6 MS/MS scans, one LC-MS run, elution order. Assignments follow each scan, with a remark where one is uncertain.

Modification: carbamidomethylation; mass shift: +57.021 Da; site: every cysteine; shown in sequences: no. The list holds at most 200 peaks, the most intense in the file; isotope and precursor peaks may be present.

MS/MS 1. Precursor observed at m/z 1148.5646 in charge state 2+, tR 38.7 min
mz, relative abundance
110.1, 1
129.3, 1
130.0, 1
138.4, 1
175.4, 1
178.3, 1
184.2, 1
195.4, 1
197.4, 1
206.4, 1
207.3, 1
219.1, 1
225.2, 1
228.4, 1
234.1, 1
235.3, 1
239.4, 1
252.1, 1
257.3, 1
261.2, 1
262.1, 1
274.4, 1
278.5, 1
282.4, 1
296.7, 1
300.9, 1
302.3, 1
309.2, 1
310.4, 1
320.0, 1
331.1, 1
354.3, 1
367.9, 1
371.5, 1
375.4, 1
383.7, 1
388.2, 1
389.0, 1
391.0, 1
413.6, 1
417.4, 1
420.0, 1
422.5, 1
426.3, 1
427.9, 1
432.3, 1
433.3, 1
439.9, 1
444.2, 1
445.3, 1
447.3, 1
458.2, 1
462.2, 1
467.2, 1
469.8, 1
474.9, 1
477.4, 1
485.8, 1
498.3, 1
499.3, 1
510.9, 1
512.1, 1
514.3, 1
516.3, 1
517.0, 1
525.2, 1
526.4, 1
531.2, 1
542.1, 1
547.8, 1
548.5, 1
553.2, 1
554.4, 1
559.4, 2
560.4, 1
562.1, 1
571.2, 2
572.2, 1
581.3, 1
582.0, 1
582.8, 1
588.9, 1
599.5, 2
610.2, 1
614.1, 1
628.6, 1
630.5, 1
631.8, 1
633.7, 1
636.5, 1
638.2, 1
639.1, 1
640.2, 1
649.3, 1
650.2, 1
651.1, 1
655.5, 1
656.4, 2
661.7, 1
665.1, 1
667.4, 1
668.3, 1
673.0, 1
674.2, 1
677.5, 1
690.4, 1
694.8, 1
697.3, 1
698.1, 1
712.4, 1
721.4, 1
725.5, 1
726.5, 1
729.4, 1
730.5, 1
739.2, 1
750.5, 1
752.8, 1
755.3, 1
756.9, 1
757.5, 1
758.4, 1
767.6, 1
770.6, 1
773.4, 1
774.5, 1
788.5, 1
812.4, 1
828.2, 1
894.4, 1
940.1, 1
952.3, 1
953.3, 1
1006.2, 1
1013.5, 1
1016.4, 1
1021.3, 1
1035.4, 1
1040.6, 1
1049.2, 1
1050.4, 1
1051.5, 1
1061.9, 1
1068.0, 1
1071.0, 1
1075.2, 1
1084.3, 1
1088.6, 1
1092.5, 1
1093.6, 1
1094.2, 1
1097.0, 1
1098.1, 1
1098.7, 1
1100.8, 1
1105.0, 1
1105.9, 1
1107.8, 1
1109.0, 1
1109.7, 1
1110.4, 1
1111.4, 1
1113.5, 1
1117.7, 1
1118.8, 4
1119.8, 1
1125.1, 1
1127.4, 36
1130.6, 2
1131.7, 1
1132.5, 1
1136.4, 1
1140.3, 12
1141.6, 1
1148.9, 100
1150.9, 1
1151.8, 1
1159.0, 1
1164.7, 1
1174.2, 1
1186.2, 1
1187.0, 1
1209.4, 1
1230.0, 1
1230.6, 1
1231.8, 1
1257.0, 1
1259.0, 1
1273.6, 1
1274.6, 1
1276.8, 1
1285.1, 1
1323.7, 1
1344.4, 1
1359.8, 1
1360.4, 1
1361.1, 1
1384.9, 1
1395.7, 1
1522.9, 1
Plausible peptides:
- LNFSHGTHEYHAETIK[Carbamyl]NVR - 75%
Labelled peaks: b5 (599.5) | b6 (656.4) | y4 (559.4) | a5 (571.2) | y10 (1273.6) | y1 (175.4) | b2 (228.4) | y6 (773.4) | b11 (1323.7) | y3 (388.2) | y2 (274.4) | b7-H2O (739.2) | b7 (757.5) | b5-H2O (581.3) | y6 isotope (774.5) | y10 isotope (1274.6) | y4 isotope (560.4) | b7 isotope (758.4)

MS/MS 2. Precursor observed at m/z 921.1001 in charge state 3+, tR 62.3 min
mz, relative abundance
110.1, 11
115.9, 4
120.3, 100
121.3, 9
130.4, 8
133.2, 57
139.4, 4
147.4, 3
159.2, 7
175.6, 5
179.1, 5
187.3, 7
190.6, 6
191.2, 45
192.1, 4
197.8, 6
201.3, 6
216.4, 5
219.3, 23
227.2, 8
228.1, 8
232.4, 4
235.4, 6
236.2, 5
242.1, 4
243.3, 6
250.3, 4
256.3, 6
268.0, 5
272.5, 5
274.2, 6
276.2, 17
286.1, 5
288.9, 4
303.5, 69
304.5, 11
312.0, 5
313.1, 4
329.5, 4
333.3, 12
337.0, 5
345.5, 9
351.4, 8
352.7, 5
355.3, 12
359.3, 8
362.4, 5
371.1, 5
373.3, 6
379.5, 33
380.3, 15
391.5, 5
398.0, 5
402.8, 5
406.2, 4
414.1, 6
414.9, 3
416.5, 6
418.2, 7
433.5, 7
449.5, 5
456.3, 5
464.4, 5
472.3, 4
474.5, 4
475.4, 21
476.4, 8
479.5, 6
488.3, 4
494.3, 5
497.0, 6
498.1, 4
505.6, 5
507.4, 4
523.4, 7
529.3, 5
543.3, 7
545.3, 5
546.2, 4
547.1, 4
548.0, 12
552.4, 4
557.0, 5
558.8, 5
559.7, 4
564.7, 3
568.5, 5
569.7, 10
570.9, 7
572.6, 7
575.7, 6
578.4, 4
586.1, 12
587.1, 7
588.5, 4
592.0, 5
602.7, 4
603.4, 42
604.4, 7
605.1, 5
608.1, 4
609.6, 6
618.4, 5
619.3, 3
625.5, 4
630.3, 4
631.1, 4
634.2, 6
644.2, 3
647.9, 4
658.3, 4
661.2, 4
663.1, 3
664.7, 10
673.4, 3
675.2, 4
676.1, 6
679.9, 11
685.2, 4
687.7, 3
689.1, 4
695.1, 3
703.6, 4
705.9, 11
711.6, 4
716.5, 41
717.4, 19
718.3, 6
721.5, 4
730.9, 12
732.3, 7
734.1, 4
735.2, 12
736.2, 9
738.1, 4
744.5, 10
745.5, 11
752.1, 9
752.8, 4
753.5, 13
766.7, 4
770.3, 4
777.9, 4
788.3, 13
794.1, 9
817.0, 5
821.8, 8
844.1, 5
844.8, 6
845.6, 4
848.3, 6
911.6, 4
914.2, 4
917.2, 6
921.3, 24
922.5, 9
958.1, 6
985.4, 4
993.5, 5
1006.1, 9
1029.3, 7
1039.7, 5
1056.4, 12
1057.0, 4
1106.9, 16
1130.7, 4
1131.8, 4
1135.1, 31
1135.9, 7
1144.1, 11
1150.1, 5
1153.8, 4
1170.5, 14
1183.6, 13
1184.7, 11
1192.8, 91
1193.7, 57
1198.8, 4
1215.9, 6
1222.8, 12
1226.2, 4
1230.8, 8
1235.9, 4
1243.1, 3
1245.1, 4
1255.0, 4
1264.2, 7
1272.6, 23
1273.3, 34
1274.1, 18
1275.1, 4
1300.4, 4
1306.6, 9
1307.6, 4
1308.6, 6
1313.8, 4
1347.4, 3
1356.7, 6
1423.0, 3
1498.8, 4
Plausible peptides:
- FACN[Deamidated]GTVIEHPEYGEVIQLQGDQR - 60%
- FACNGTVIEHPEYGEVIQ[Deamidated]LQGDQR - 20%
- FACNGTVIEHPEYGEVIQLQ[Deamidated]GDQR - 5%
The site of the modification is ambiguous.
Labelled peaks (best match): imm F (120.3) | y2 (303.5) | a2 (191.2) | y5 (603.4) | y6 (716.5) | b2 (219.3) | y4 (475.4) | y6 isotope (717.4) | b20++ (1144.1) | imm H (110.1) | y17++ (1006.1) | y4 isotope (476.4) | y5 isotope (604.4) | b12 (1356.7) | b9 (993.5) | b4 (494.3) | b10 (1130.7)

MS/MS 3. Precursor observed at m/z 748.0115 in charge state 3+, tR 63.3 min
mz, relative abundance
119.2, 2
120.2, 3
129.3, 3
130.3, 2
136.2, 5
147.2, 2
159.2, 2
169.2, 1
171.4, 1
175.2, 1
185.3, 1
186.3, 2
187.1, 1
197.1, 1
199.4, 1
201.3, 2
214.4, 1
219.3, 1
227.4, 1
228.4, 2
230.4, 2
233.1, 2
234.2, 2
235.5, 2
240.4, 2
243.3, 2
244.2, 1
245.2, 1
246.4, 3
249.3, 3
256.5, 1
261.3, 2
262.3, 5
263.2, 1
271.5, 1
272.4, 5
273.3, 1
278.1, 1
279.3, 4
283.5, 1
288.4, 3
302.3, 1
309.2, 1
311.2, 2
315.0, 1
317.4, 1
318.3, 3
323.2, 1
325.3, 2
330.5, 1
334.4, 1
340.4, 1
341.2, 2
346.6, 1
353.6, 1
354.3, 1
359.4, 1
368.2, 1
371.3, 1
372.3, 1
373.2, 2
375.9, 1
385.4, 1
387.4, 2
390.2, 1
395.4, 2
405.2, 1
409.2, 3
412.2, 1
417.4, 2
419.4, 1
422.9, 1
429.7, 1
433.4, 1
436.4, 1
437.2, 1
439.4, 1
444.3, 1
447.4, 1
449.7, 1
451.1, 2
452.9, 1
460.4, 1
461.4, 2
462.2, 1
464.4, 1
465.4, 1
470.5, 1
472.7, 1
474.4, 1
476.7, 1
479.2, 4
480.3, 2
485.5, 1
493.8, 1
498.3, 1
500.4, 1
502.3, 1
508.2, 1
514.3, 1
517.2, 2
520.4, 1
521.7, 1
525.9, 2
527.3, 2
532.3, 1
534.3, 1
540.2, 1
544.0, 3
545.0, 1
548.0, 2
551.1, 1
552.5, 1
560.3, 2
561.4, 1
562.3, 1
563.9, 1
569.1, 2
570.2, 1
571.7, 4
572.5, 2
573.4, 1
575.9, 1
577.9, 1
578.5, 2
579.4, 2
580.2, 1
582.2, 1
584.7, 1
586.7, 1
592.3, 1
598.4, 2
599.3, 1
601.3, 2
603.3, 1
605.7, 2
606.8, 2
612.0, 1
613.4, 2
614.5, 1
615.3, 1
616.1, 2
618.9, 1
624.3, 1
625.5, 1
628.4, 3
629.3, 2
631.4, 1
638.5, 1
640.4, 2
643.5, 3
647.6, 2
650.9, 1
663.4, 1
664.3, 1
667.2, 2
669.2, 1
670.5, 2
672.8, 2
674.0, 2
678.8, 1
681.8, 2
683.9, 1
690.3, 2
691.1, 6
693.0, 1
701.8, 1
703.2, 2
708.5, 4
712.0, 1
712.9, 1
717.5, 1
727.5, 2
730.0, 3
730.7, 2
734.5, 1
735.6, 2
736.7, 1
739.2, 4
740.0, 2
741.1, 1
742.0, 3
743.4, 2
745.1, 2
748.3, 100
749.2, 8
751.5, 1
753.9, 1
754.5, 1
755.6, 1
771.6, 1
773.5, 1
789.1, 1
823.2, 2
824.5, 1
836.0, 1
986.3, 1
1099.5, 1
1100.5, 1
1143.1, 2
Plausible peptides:
- TCFYAEQGGQIYDEGYLVK at M+1 - 90%
Molecular formula: C101H145N23O33S
Labelled peaks: imm Y (136.2) | b2 (262.3) | y6 (708.5) | b10++ (571.7) | b11++ (628.4) | imm F (120.2) | y1-H2O (129.3) | parent-H2O+++ (742.0) | y2 (246.4) | b3 (409.2) | y5 (579.4) | y13++ (735.6) | y1 (147.2) | y3 (359.4) | y5 isotope (580.2) | y9 (1099.5)

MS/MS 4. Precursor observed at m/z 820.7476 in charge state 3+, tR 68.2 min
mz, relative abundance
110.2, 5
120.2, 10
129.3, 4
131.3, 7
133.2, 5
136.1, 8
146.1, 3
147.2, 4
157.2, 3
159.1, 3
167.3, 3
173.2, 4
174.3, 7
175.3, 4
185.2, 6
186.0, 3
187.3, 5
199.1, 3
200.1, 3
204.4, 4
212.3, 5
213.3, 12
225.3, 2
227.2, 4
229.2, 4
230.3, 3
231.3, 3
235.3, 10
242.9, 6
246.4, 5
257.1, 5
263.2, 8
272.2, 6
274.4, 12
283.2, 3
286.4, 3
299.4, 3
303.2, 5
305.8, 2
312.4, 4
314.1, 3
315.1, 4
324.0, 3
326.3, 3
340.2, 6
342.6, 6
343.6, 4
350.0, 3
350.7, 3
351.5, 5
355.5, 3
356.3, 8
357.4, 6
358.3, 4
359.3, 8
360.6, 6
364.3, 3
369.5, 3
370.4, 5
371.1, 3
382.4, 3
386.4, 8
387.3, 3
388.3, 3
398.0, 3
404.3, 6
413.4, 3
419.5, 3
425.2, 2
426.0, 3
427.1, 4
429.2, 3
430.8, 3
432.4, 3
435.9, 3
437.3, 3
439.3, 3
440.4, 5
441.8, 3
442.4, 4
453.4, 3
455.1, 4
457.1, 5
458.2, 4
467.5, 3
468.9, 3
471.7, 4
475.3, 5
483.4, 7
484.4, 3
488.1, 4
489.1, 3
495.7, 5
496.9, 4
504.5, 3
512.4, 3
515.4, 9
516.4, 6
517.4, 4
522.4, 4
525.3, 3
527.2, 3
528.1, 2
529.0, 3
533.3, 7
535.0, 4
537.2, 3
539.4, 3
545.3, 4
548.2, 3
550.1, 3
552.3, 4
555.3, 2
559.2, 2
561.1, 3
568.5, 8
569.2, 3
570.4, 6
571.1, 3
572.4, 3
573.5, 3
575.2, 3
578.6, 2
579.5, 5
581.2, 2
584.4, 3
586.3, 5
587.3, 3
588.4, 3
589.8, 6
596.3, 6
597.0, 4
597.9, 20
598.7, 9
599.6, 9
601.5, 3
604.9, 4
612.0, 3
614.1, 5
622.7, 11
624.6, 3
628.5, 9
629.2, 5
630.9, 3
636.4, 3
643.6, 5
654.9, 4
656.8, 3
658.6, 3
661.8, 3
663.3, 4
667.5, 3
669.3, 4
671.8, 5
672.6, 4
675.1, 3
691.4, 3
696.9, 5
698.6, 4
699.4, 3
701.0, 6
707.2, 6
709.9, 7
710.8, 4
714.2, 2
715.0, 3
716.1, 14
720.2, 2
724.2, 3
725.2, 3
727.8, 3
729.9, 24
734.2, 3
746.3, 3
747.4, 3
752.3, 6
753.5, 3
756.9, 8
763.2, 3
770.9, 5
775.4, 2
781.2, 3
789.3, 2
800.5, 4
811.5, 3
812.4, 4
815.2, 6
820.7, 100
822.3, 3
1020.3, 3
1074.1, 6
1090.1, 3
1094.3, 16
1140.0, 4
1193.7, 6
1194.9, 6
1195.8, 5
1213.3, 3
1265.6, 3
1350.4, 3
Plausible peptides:
- GEAGAQGPMGPSGPAGARGIQGPQGPR at M+2 - 90%
Molecular formula: C101H164N36O34S
Labelled peaks: b14++ or y19+++ (597.9) | b25++ (1094.3) | b5 (386.4) | y15++ (709.9) | y12 (1193.7) | y2 (272.2) | y4 (457.1) | b4 (315.1) | b7 (571.1) | b15 (1265.6) | b18++ (775.4)

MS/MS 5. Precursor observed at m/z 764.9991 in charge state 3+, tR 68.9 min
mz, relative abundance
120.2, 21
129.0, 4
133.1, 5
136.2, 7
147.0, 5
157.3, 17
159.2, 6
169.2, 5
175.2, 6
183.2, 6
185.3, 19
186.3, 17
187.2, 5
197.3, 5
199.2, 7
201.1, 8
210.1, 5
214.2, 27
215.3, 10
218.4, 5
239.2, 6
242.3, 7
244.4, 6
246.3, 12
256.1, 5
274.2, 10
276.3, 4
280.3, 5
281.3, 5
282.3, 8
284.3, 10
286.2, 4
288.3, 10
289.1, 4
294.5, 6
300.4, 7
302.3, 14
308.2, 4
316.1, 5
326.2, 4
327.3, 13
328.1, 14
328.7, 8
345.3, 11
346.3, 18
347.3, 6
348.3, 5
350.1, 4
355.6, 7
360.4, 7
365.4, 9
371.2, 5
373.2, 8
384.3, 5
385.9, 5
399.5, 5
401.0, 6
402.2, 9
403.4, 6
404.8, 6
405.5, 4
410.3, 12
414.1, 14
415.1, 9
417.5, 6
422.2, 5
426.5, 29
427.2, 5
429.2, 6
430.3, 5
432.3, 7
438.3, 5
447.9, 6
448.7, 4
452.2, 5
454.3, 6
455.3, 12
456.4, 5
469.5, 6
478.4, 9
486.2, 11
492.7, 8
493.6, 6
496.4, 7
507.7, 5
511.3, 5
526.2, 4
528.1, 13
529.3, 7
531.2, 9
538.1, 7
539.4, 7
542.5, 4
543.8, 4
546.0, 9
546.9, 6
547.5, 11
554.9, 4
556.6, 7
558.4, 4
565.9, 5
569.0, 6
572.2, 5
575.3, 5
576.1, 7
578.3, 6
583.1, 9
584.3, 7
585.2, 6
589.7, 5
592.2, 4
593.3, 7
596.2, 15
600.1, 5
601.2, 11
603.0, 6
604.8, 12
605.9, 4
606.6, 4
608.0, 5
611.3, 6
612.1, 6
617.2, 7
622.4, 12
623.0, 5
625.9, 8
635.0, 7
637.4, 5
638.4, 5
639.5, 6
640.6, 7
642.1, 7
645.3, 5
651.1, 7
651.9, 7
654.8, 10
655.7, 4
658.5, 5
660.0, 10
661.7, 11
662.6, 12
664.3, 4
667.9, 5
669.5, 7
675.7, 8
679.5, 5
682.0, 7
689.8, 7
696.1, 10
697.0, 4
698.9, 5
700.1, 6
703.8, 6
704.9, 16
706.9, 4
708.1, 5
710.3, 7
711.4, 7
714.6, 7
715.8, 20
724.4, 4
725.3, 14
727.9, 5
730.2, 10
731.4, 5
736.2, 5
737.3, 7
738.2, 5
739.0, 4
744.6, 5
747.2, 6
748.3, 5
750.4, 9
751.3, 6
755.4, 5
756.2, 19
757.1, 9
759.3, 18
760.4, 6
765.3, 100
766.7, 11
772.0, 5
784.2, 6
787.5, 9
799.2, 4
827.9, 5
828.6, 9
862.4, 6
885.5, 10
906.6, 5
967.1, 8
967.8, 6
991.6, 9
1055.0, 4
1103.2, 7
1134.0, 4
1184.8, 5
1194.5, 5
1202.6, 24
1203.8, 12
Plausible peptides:
- APCRAGTEEEEEEEEQSRR at M+1 - 99%
Molecular formula: C88H142N30O40S
Labelled peaks: y9++ or b6-NH3 (596.2) | y11++ (725.3) | y1 (175.2) | b2 (169.2)

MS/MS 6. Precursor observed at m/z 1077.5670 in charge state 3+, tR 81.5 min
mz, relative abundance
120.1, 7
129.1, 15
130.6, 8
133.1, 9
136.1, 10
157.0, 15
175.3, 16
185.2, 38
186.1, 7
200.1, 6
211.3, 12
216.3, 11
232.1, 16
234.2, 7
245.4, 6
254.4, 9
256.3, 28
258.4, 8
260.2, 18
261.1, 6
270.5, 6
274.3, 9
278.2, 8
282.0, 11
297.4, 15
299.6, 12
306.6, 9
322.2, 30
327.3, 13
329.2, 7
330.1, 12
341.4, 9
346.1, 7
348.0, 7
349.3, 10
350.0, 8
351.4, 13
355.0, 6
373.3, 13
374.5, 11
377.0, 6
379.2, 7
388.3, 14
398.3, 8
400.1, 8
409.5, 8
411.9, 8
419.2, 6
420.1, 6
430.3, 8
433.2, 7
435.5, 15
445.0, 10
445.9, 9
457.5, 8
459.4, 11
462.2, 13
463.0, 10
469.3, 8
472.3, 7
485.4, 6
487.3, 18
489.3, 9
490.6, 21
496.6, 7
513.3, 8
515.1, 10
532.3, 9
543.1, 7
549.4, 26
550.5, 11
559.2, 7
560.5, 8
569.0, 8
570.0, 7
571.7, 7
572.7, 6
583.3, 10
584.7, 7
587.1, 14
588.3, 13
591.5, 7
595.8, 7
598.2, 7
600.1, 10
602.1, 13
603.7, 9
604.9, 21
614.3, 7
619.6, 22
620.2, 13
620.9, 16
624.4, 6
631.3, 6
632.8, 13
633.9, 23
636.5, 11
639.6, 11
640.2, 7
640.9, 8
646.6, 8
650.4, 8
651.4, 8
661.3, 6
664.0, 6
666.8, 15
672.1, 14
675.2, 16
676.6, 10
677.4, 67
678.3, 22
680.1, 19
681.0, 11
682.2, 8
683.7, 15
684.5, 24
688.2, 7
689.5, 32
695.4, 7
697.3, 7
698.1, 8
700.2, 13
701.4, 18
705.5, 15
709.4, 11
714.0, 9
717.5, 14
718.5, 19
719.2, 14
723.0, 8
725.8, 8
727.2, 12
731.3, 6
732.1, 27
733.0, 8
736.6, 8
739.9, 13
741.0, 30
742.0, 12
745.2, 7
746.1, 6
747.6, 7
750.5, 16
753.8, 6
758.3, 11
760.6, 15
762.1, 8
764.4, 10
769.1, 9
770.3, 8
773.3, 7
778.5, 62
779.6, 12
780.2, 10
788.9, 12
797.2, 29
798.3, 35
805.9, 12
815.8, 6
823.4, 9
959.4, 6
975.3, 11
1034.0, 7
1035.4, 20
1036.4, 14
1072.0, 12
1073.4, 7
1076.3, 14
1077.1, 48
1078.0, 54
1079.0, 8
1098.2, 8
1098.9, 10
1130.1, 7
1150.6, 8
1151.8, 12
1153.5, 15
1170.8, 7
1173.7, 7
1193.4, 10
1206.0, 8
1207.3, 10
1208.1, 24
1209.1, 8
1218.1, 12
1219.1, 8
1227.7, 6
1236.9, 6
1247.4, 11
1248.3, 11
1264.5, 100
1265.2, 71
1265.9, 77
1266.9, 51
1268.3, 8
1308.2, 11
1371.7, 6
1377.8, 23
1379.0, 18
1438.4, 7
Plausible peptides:
- LAAAYN[Deamidated]LLQHGITNLCVIGGDGSLTGANIFR - 90%
- LAAAYNLLQHGITNLCVIGGDGSLTGANIFR at M+1 - 5%
Either deamidation, or the instrument picked a heavier isotope.
Molecular formula: C142H228N40O44S
Precursor mass error: +7.4 ppm
Labelled peaks (best match): y13 (1264.5) | y6 (677.4) | y7 (778.5) | b2 (185.2) | b15++ (798.3) | y14++ (689.5) | y2 (322.2) | b3 (256.3) | y4 (549.4) | b13++ (684.5) | b12++ (633.9) | y14 (1377.8) | y6 isotope (678.3) | y14 isotope (1379.0) | b7-NH3 (701.4) | y1 (175.3) | y3 (435.5) | b4 (327.3) | y7 isotope (779.6) | y4 isotope (550.5) | b21++ (1098.9) | imm Y (136.1) | y11 (1150.6) | b23++ (1170.8) | imm F (120.1)

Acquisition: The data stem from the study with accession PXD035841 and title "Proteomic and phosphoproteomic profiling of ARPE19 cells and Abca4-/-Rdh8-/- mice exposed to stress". Organisms in this study: Homo sapiens and Mus musculus. Sample details: genotype: Abca4-/-Rdh8-/- double knockout; material: retina. Proteins were cut into peptides with trypsin. Run on Orbitrap Fusion Lumos, fragmented with HCD. Fragment masses are of low resolution, good to about 0.5 m/z.